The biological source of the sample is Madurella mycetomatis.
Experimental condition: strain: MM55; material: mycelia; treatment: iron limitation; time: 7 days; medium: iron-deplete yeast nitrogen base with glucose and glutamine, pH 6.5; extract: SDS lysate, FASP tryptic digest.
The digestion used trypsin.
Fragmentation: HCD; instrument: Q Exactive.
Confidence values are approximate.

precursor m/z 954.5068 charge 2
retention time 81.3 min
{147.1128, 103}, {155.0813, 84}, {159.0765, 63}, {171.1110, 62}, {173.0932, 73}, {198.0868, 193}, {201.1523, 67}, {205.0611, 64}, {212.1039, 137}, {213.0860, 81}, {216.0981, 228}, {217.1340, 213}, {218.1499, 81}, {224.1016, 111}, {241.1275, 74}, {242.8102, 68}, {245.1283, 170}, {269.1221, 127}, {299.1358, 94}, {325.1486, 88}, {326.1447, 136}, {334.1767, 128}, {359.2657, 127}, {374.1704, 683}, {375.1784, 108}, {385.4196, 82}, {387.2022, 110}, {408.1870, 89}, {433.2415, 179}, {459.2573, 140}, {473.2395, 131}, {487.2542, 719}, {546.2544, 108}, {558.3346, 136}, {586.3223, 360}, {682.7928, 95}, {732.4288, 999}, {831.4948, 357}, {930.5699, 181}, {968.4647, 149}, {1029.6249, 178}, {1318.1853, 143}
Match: GASAGATESFVVVPFELVK
Assignment confidence: 90%
Molecular formula: C88H138N20O27
Monoisotopic mass: 1907.0040 Da
Error: -2.6 ppm
Cleavages seen: 7 of 18
Protein match: Putative mitochondrial 2-oxodicarboxylate carrier (MMYC01_207535, A0A175VXQ0)
Protein positions: 117-135
Taxon: Madurella mycetomatis
Specificity: one end was not made by the enzyme
Marked peaks: 732.4288 y6; 487.2542 int. PFEL; 374.1704 int. PFE; 586.3223 int. PFELV; 831.4948 y7; 216.0981 b3; 198.0868 b3-18; 930.5699 y8; 433.2415 int. SFVV; 1029.6249 y9; 326.1447 b5-18; 473.2395 int. VPFE; 334.1767 int. SFV; 269.1221 b4-18; 359.2657 y3; 147.1128 y1